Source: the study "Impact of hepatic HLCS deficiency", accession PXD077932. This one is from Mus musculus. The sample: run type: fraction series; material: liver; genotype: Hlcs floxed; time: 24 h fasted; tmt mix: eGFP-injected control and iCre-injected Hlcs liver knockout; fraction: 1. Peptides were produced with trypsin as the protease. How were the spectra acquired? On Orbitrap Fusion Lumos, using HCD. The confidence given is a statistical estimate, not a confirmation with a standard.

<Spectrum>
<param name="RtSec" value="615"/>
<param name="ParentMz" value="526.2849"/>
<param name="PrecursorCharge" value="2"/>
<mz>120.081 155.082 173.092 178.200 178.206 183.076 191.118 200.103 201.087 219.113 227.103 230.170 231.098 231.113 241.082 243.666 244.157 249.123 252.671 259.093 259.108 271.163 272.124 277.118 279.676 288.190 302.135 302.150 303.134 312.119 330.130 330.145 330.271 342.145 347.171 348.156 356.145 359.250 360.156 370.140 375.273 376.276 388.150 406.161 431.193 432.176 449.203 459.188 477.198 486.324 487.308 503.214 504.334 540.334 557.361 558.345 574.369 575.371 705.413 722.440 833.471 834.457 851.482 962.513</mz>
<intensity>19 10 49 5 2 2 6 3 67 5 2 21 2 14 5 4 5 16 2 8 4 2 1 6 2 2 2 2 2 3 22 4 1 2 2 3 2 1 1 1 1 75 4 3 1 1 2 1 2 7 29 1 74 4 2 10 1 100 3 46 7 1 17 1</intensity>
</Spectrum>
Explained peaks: {"y1 +K[TMT6plex]": 376.276, "y2 +Q": 504.334, "y3 +A": 575.371, "y4 +F": 722.440, "y5 +E": 851.482, "b2 +AE": 201.087, "b3 +E": 330.130, "b4 +F": 477.198, "y1-NH3": 359.250, "y2-H2O": 486.324, "y2-NH3": 487.308, "y3-H2O": 557.361, "y3-NH3": 558.345, "y4-NH3": 705.413, "y5-H2O": 833.471, "y5-NH3": 834.457, "y6-H2O": 962.513, "b2-H2O": 183.076, "b3-H2O": 312.119, "b4-H2O": 459.188, "a2": 173.092, "a3": 302.135, "a4": 449.203, "int(FA-CO)": 191.118, "int(AQ)": 200.103, "int(FA)": 219.113, "int(EE-CO)": 231.098, "int(EE-H2O)": 241.082, "int(EF-CO)": 249.123, "int(EE)": 259.093, "int(EF-H2O)": 259.108, "int(EF)": 277.118, "int(EFA-H2O)": 330.145, "int(FAQ)": 347.171, "int(EFA)": 348.156, "int(EEF-H2O)": 388.150, "int(EEF)": 406.161, "imm(F)": 120.081, "cleaved tag": 230.170}
First choice: AEEFAQK[TMT6plex]
Probability: 0.99
PTMs: a TMT 6/10/11-plex tag on K7; Error: +0.4 ppm; Backbone bonds with an ion: 5 of 6; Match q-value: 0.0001; Protein match: Trans-1,2-dihydrobenzene-1,2-diol dehydrogenase (Dhdh, Q9DBB8); Residues: 42-48; Protein's organism: Mus musculus